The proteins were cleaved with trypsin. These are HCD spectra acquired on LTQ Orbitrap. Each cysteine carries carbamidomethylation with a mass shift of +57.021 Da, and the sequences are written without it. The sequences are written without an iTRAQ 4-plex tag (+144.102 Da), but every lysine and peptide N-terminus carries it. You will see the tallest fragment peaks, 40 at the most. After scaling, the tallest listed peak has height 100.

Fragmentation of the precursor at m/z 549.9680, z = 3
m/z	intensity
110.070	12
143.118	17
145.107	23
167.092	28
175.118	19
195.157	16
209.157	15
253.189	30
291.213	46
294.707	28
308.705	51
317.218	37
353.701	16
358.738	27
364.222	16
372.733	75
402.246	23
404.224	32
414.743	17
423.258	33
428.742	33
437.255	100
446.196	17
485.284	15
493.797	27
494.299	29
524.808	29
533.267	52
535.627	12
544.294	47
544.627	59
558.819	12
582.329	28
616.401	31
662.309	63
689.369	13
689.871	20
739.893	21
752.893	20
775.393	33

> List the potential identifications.
- KAQQELEEQTR [99%]

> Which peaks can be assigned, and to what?
- 175.118: y1
- 404.224: y3
- 533.267: y4
- 662.309: y5
- 775.393: y6
- 209.157: b1++
- 616.401: b3
- 308.705: b3++
- 372.733: b4++
- 437.255: b5++
- 493.797: b6++
- 364.222: b4-NH3++
- 428.742: b5-NH3++
- 485.284: b6-NH3++
- 544.294: parent-NH3+++
- 145.107: tag ion
- 494.299: b6++ isotope
- 544.627: parent-NH3+++ isotope

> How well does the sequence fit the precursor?
The calculated value is m/z 549.9683, and the resulting error is -0.6 ppm.

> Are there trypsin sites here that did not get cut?
The enzyme failed to cut after K1, giving a count of 1.